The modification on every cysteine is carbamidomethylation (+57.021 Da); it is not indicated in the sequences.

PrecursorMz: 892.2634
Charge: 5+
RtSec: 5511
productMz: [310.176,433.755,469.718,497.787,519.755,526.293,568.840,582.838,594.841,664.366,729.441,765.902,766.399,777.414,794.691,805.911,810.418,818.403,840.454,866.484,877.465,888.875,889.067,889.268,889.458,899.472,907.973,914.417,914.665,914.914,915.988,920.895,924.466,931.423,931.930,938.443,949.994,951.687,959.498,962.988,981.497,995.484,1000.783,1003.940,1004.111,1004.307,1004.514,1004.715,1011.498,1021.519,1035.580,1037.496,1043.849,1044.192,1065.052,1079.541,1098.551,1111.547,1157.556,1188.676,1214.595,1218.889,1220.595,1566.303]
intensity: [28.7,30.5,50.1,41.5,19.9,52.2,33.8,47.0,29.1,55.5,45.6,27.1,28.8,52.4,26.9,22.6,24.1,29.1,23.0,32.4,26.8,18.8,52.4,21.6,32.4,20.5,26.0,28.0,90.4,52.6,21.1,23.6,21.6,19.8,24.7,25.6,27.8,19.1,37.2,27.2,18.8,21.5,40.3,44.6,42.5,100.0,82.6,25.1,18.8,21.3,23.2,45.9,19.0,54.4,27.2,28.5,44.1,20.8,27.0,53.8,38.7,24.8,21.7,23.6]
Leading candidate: ARALVAFHQGIYPELYSILESHSFESAN[Deamidated]HPLLQQLWYK, uncertain, 50% or ARALVAFHQGIYPELYSILESHSFESANHPLLQQLWYK as its M+1 isotope, uncertain, 40%
From protein: Homeobox protein SIX4 (SIX4, Q9UIU6)
Taxon: Homo sapiens
Measured neutral mass: 4456.281 Da
Ion assignments, assuming the first:
310.18  y2
433.76  b8(2+)
497.79  b9(2+)
526.29  b10(2+)
582.84  b11(2+)
594.84  y9(2+)
664.37  b12(2+)
729.44  b7
777.41  b14(2+)
866.48  b8
949.99  b17-H2O(2+)
981.50  y16(2+)
1044.19  y26(3+)
1098.55  y27(3+)
1188.68  y9
1214.60  y20(2+)

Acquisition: The sample was sourced from Homo sapiens. The protease used was trypsin. Fragmentation method: HCD.